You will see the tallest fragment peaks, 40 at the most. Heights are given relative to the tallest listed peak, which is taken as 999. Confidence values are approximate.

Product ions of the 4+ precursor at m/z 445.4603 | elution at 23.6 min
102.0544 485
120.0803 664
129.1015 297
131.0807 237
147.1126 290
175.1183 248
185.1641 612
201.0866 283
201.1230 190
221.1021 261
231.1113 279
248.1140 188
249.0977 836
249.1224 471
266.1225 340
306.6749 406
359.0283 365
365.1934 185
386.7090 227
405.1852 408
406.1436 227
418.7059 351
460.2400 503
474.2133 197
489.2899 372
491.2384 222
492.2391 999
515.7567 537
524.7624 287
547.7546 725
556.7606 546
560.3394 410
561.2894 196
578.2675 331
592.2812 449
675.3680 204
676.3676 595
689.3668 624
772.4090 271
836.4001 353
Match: QHVGSSAEFM(ox)EAWRK, probability 99%
Modifications: oxidation on M10 | Theoretical neutral mass: 1777.8206 Da | Explained intensity: 68% | Species: Homo sapiens | Neutral mass: 1777.812 Da | Residues the ladder does not order: Q1-H2, G4-S6, W13-R14
Matched peaks: 147.11 (y1 +K), 489.29 (y3 +WR), 560.34 (y4 +A), 689.37 (y5 +E), 836.40 (y6 +M(ox)), 418.71 (y6++), 492.24 (y7++ +F), 556.76 (y8++ +E), 592.28 (y9++ +A), 266.12 (b2 +QH), 365.19 (b3 +V), 129.10 (y1-H2O), 772.41 (y6-CH4SO), 386.71 (y6-CH4SO++), 460.24 (y7-CH4SO++), 524.76 (y8-CH4SO++), 547.75 (y8-H2O++), 248.11 (b2-H2O), 249.10 (b2-NH3), 405.19 (b4-NH3), 491.24 (b5-H2O), 578.27 (b6-H2O), 201.09 (int. AE), 102.05 (imm(E)), 120.08 (imm(F))

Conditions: Species of origin: Homo sapiens. The protease used was trypsin. Note that fragmentation was by HCD.